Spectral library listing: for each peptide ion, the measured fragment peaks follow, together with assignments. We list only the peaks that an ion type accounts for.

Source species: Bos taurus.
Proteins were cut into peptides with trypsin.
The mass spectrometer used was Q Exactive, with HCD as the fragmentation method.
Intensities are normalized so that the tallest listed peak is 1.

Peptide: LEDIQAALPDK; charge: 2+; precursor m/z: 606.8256
147.113=0.38 (y1);215.139=0.86 (a2);243.134=0.56 (b2);326.172=0.57 (internal-LPD);358.161=0.70 (b3)
359.194=1.00 (y3);472.276=0.29 (y4);614.349=0.36 (y6);725.384=0.26 (y7-NH3);742.413=0.37 (y7)
970.525=0.68 (y9);1099.560=0.23 (y10)
Conf.: 0.99

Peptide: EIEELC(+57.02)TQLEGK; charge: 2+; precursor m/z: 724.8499
147.112=0.34 (y1);204.134=0.35 (y2);215.139=1.00 (a2);225.122=0.24 (b2-H2O);243.134=0.31 (b2)
315.166=0.18 (y3-H2O);333.176=0.20 (y3);354.165=0.31 (b3-H2O);372.178=0.23 (b3);446.259=0.24 (y4)
483.210=0.38 (b4-H2O);501.215=0.16 (b4);574.317=0.15 (y5);675.376=0.41 (y6);835.398=1.00 (y7)
948.485=0.75 (y8);1077.526=0.40 (y9);1206.569=0.58 (y10)
Conf.: 0.99

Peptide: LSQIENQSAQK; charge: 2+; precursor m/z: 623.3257
147.113=0.21 (y1);173.129=0.13 (a2);201.123=0.20 (b2);311.173=0.25 (b3-H2O);329.181=0.22 (b3)
346.209=0.19 (y3);416.211=0.10 (y4-NH3);433.241=0.24 (y4);514.265=0.45 (y9-H2O^2+);675.342=0.47 (y6)
804.388=1.00 (y7);900.453=0.11 (b8);917.468=0.69 (y8);971.478=0.19 (b9);1028.509=0.15 (y9-NH3)
1132.554=0.16 (y10)
Conf.: 0.99

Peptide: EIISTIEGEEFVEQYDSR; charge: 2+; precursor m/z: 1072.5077
215.140=0.43 (a2);243.134=0.75 (b2);262.151=0.61 (y2);540.240=0.40 (y4);668.297=0.38 (y5)
797.348=0.78 (y6);825.434=0.46 (b8-H2O);1043.478=0.38 (y8);1172.531=0.47 (y9);1358.608=1.00 (y11)
1487.633=0.85 (y12);1488.637=0.90 (y12 iso1);1600.723=0.53 (y13);1701.773=0.29 (y14)
Conf.: 0.99